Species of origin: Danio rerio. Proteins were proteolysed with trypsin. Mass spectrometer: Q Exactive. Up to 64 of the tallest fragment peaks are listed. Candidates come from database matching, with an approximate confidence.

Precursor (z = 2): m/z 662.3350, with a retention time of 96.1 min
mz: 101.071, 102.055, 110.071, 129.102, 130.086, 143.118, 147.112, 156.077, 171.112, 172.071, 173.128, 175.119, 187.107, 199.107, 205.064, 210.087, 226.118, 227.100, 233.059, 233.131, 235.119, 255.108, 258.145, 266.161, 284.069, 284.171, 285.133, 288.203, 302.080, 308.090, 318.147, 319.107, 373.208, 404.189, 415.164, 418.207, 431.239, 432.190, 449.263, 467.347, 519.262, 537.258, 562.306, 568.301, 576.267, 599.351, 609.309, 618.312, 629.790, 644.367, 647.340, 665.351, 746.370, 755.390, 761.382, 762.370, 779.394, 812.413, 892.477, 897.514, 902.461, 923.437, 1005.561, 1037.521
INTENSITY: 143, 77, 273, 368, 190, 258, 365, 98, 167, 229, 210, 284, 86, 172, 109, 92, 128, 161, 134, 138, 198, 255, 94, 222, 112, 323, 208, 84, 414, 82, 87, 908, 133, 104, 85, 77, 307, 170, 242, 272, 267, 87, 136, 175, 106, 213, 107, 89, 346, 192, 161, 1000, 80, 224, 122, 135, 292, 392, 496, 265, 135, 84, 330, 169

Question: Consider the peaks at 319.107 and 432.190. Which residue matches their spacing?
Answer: A residue mass of 113.084, that of leucine or isoleucine (L/I), matches the observed gap of 113.083.

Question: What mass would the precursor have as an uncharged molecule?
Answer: From (m/z − 1.00728) × 2 we get 1322.655 Da.

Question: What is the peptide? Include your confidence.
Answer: NGM(+15.99)ILNPHFHK
Estimated confidence: 99%

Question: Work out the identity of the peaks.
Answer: {"147.11": "y1", "284.17": "y2", "431.24": "y3", "568.30": "y4", "665.35": "y5", "779.39": "y6", "892.48": "y7", "1005.56": "y8", "172.07": "b2", "319.11": "b3", "432.19": "b4", "129.10": "y1-H2O", "130.09": "y1-NH3", "266.16": "y2-H2O", "762.37": "y6-NH3", "255.11": "b3-CH4SO", "302.08": "b3-NH3", "415.16": "b4-NH3", "205.06": "GM(+15.99) internal", "235.12": "PH internal", "285.13": "HF internal", "318.15": "GM(+15.99)I internal", "110.07": "immonium H"}

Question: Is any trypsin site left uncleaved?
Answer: None.

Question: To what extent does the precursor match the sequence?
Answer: The m/z should be 662.3350 in theory, so the error is +0.1 ppm.

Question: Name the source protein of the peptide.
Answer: Large ribosomal subunit protein eL13 (rpl13, Q90Z10), residues 6 to 16.